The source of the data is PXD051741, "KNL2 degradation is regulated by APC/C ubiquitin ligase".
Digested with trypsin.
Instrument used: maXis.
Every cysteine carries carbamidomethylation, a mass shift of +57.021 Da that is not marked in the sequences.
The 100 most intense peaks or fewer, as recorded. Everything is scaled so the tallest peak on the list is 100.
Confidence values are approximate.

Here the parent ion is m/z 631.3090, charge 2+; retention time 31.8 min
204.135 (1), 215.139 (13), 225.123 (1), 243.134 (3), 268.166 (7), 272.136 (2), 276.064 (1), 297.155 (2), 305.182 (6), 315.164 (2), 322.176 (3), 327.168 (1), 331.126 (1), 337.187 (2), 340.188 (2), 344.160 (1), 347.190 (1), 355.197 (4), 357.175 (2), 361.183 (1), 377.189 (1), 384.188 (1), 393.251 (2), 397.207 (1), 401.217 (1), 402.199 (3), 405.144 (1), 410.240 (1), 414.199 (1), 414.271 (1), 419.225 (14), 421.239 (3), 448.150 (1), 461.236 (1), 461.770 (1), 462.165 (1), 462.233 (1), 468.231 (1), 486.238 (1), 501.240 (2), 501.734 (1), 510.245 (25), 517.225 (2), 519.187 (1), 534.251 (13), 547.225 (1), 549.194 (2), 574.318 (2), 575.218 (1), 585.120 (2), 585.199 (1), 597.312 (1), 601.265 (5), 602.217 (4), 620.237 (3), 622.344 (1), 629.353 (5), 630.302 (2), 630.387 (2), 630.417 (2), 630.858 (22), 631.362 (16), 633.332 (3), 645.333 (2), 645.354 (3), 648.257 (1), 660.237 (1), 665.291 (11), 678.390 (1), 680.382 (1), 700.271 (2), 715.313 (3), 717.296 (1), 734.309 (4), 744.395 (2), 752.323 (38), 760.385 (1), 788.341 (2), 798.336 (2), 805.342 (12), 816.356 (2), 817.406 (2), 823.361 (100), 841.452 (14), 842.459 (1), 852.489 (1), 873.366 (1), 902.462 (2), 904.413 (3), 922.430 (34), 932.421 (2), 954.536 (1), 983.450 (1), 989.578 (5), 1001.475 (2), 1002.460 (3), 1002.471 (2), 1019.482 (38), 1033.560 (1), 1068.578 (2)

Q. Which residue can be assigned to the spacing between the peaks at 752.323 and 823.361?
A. The two peaks differ by 71.038; this matches alanine (A), residue mass 71.037.

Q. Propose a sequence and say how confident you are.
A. EIPVASMDNTGK (99%)

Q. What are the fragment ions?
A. 204.14: y2, 215.14: a2, 225.12: b2-H2O, 243.13: b2, 268.17: PVA internal, 305.18: y3, 322.18: b3-H2O, 331.13: DNT internal, 340.19: b3, 355.20: PVAS internal, 401.22: y4-H2O, 402.20: y4-NH3, 405.14: ASMD internal, 419.23: y4, 448.15: SMDN internal, 462.17: MDNT internal, 486.24: PVASM internal, 501.24: y10-H2O²⁺, 501.73: y10-NH3²⁺, 510.25: y10²⁺, 517.23: y5-NH3, 534.25: y5, 601.27: PVASMD internal, 665.29: y6, 734.31: y7-H2O, 752.32: y7, 823.36: y8, 904.41: y9-H2O, 922.43: y9, 1001.48: y10-H2O, 1002.46: y10-NH3, 1002.47: y10-H2O isotope, 1019.48: y10

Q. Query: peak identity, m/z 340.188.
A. That's b3 at m/z 340.188, in other words the first 3 residues (EIP), charge 1+.

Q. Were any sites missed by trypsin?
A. No, none.